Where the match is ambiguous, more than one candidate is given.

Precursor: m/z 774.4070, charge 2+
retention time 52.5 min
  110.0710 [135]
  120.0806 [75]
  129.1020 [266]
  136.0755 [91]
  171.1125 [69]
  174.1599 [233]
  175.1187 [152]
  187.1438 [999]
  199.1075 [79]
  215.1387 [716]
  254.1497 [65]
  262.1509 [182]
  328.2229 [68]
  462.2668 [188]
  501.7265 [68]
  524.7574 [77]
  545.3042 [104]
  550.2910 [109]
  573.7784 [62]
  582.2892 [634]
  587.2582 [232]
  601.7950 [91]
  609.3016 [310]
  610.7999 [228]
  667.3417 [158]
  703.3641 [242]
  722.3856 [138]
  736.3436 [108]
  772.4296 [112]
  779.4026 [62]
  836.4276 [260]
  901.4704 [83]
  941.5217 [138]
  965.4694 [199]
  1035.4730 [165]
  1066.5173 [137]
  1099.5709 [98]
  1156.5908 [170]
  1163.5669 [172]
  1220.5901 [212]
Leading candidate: TILGPTENIM[Oxidation]SISR
Posterior probability: 99%
Mods: oxidation on M10 | Elemental formula: C65H114N18O23S | Calculated monoisotopic mass: 1546.8025 Da | Precursor error: -2.0 ppm | Bond coverage: 11 of 13 | Precursor neutral mass: 1546.799 Da
Assignments: int(LG) at 171.1125; y1 at 175.1187; a2 at 187.1438; int(PT) at 199.1075; b2 at 215.1387; y2 at 262.1509; b3 at 328.2229; y4 at 462.2668; y9-H2O++ at 524.7574; y5-CH4SO at 545.3042; y10-CH4SO++ at 550.2910; y10-NH3++ at 573.7784; y10++ at 582.2892; y11-H2O++ at 601.7950; y5 at 609.3016; y11++ at 610.7999; y12++ at 667.3417; y6 at 722.3856; y7-CH4SO at 772.4296; y7 at 836.4276; y8-CH4SO at 901.4704; y8 at 965.4694; y9 at 1066.5173; y10-CH4SO at 1099.5709; y11-CH4SO at 1156.5908; y10 at 1163.5669; y11 at 1220.5901

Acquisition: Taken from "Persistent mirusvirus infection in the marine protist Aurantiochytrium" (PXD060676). The sample: organism: Aurantiochytrium limacinum; strain: ATCC MYA-1381. Enzyme used for proteolysis: trypsin. These are HCD spectra acquired on Orbitrap Fusion Lumos.